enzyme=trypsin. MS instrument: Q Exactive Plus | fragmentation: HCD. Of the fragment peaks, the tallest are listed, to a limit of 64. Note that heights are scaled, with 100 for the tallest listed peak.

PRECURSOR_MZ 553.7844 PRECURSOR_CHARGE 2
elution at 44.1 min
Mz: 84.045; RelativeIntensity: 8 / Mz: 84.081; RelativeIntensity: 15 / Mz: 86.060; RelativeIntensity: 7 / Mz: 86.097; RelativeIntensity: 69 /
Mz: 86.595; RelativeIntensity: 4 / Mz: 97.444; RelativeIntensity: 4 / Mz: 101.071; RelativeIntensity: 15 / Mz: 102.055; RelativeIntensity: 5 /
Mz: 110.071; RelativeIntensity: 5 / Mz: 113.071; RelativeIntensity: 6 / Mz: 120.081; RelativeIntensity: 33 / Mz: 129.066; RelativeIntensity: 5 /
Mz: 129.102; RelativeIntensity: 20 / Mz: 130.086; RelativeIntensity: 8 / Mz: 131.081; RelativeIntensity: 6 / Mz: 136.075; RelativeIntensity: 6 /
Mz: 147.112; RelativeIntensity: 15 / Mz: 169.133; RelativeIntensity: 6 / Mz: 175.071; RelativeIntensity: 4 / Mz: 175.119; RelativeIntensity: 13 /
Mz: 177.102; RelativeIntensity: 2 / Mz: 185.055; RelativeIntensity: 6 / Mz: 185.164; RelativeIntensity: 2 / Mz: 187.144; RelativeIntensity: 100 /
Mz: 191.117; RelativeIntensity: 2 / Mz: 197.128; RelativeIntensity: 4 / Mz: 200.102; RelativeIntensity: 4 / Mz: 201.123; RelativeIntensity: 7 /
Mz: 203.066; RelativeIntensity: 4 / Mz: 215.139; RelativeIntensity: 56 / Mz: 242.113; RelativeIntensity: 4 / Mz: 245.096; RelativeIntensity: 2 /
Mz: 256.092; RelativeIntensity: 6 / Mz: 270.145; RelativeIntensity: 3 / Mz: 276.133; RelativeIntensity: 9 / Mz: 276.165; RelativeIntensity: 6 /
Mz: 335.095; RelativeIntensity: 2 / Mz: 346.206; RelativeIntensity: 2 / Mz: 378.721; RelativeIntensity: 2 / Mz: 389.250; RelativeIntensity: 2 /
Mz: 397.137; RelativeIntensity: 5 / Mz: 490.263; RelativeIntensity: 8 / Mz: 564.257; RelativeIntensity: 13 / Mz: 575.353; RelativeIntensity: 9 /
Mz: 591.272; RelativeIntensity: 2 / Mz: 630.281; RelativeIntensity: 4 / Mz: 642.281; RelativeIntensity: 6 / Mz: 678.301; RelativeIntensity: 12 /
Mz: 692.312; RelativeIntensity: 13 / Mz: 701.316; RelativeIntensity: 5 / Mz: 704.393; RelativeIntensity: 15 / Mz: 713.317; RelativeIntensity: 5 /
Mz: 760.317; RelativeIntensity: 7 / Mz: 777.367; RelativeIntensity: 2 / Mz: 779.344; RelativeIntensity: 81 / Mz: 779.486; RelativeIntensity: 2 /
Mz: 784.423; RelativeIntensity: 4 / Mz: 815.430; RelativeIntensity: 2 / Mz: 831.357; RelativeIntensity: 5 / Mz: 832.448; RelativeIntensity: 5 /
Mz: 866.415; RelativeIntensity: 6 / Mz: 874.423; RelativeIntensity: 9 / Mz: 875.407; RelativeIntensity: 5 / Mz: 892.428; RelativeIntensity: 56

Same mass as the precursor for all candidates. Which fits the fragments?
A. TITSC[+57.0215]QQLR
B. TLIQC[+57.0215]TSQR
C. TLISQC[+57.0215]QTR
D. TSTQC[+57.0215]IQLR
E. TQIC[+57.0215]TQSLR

Answer: C (TLISQC[+57.0215]QTR).

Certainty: very strong
Explained peaks: 84.045 is Q-NH3 immonium | 86.097 is L/I immonium | 101.071 is Q immonium | 175.119 is y1 | 187.144 is a2 | 197.128 is b2-H2O | 201.123 is IS internal | 215.139 is b2 | 276.165 is y2 | 564.257 is y4 | 692.312 is y5 | 779.344 is y6 | 874.423 is y7-H2O | 875.407 is y7-NH3 | 892.428 is y7